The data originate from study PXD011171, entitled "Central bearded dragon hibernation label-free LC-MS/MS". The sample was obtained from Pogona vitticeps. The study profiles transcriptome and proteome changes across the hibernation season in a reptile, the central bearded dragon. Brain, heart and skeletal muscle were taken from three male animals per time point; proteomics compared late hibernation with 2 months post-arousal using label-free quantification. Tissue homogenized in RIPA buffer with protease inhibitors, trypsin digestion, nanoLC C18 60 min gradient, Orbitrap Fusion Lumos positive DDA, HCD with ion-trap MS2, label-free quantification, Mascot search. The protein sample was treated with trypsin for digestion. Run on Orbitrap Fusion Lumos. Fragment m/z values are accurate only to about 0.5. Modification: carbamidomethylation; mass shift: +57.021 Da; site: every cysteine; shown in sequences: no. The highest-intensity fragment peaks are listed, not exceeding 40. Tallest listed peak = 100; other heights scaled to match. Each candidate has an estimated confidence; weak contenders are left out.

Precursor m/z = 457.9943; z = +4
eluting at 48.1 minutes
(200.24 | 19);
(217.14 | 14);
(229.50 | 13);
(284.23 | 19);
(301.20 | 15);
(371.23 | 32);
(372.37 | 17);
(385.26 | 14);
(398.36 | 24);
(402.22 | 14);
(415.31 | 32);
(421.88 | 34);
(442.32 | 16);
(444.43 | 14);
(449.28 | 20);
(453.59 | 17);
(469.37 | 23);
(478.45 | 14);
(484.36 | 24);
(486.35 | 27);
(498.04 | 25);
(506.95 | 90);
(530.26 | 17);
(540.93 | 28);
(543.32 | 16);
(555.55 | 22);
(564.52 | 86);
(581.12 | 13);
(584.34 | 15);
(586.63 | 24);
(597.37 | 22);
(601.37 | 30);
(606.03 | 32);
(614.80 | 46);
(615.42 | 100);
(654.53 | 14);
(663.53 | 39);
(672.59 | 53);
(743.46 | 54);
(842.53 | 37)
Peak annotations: 284.23 [y2], 371.23 [y3], 484.36 [y4], 615.42 [y5], 743.46 [y6], 842.53 [y7], 421.88 [y7^2+], 478.45 [y8^2+], 506.95 [y9^2+], 564.52 [y10^2+], 614.80 [y11^2+], 672.59 [y12^2+], 200.24 [b2], 415.31 [b4], 486.35 [b5], 601.37 [b6], 597.37 [y5-H2O], 498.04 [y9-H2O^2+], 555.55 [y10-H2O^2+], 398.36 [b4-NH3], 584.34 [b6-NH3], 301.20 [b3 or b6^2+], 469.37 [y8-H2O^2+ or b5-NH3], 453.59 [parent-H2O^4+]
Ranked matches:
1. AKTNADTDGLVKMLSHK (very strong, 99%)
PTMs: none
Elemental formula: C77H133N23O26S
Calculated monoisotopic mass: 1827.9513 Da
Intensity explained: 74%
Backbone bonds with an ion: 13 of 16
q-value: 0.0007
Species: Pogona vitticeps
Precursor neutral mass: 1827.948 Da
Stretches of unproven order: A1-K2, T3-N4, H16-K17